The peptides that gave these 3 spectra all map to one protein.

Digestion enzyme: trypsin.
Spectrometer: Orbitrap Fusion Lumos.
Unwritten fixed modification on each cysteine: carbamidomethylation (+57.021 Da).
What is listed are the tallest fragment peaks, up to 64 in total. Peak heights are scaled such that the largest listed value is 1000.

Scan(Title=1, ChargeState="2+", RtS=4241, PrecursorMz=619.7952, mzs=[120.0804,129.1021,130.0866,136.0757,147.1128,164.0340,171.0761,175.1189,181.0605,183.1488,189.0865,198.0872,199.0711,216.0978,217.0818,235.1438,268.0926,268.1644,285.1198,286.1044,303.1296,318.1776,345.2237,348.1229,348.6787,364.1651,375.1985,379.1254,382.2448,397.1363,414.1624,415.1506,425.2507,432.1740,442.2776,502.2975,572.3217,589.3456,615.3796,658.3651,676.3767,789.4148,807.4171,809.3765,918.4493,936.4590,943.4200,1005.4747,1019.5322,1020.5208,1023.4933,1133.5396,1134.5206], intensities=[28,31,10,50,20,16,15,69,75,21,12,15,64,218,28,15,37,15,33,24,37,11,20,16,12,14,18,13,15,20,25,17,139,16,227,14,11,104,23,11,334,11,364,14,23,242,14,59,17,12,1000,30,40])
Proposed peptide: SQSEMSFPGLR
Estimated confidence: 99%
Peaks accounted for: [(1023.4933, "y9"), (807.4171, "y7"), (676.3767, "y6"), (936.4590, "y8"), (442.2776, "y4"), (216.0978, "b2"), (425.2507, "y4-NH3"), (589.3456, "y5"), (175.1189, "y1"), (199.0711, "b2-NH3"), (1005.4747, "y9-H2O"), (1134.5206, "y10-NH3"), (303.1296, "b3"), (285.1198, "b3-H2O"), (1133.5396, "y10-H2O"), (120.0804, "immonium F"), (217.0818, "internal SE"), (414.1624, "b4-H2O"), (286.1044, "b3-NH3"), (918.4493, "y8-H2O"), (345.2237, "y3"), (432.1740, "b4"), (348.1229, "internal SEM"), (198.0872, "b2-H2O"), (268.1644, "internal PGL"), (189.0865, "internal SE-CO"), (572.3217, "y5-NH3"), (789.4148, "y7-H2O"), (658.3651, "y6-H2O")]

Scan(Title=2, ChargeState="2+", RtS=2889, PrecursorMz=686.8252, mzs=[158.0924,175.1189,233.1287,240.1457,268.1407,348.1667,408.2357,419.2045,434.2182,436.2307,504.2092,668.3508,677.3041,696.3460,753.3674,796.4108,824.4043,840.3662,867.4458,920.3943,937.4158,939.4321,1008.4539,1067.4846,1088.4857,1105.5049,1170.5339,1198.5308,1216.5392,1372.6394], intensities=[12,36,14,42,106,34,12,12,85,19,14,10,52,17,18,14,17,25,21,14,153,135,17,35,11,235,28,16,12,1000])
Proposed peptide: [-17.0265]-QRPAPYGADQMR
Estimated confidence: 99%
Peaks accounted for: [(1372.6394, "precursor"), (1105.5049, "y10"), (937.4158, "y8"), (939.4321, "b9"), (268.1407, "b2"), (434.2182, "y3"), (677.3041, "y6"), (240.1457, "a2"), (175.1189, "y1"), (1067.4846, "b10"), (348.1667, "b3-NH3"), (1170.5339, "a11"), (840.3662, "y7"), (436.2307, "b4"), (753.3674, "b7"), (824.4043, "b8"), (1008.4539, "y9"), (696.3460, "b6"), (1198.5308, "b11"), (796.4108, "a8"), (504.2092, "internal PYGAD"), (920.3943, "y8-NH3"), (158.0924, "y1-NH3"), (419.2045, "b4-NH3"), (408.2357, "a4"), (1088.4857, "y10-NH3"), (668.3508, "a6")]

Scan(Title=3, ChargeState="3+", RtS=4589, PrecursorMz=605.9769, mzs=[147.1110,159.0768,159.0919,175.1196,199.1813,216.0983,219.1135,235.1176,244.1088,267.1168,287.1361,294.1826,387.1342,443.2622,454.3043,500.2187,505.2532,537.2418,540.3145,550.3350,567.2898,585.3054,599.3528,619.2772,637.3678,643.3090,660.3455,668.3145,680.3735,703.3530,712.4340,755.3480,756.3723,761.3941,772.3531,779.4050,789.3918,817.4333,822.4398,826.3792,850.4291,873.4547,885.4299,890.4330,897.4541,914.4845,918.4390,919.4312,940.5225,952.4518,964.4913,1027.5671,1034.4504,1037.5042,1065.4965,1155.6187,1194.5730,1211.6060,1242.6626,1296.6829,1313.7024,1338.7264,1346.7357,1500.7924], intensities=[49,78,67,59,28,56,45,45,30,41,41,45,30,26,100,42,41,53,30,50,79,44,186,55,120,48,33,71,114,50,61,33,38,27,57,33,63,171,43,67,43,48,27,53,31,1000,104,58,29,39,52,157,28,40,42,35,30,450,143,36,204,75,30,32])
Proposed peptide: TGTGWASQLPHLQTYR
Estimated confidence: 99%
Peaks accounted for: [(914.4845, "y7"), (1313.7024, "y11"), (817.4333, "y6"), (1027.5671, "y8"), (1242.6626, "y10"), (680.3735, "y5"), (567.2898, "y4"), (159.0768, "b2"), (159.0919, "immonium W"), (175.1196, "y1"), (216.0983, "internal SQ"), (235.1176, "internal PH"), (287.1361, "internal ASQ"), (1296.6829, "y11-NH3"), (897.4541, "y7-NH3"), (244.1088, "internal GW")]

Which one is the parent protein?
Uncharacterized protein (g.33526, A0A1B6EZ02, Cuerna arida).

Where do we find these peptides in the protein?
QRPAPYGADQMR (56-67), TGTGWASQLPHLQTYR (68-83), SQSEMSFPGLR (184-194).

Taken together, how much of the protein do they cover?
Coverage by residue: 39 of 287 (14%).